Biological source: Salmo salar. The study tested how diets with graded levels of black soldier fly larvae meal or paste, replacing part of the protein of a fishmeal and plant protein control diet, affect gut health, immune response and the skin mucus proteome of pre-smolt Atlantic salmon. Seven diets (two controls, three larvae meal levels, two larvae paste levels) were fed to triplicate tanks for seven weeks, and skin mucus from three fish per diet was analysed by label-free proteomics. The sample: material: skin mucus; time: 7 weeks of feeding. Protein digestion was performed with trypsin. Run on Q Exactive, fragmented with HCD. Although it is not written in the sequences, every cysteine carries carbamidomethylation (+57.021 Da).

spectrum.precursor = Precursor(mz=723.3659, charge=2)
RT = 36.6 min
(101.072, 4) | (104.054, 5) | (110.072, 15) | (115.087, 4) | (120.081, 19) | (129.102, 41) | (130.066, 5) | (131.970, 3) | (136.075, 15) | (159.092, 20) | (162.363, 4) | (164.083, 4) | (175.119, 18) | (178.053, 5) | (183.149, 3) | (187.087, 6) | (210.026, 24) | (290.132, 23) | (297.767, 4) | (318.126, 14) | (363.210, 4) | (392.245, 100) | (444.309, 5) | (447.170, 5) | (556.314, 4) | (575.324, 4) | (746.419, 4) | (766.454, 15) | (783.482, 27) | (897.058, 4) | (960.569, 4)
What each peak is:
175.119	y1 +R
783.482	y6
392.245	y6^2
318.126	b2 +MW
447.170	b3 +E
766.454	y6-17
290.132	a2
104.054	Imm-M
159.092	Imm-W
Assignment: MWETDPLERIR [0.95]
Formula: C63H100N18O19S
Calculated mass: 1444.7133 Da
Measured neutral mass: 1444.717 Da
Order not shown by the fragments: M1-W2, T4-D5, P6-I10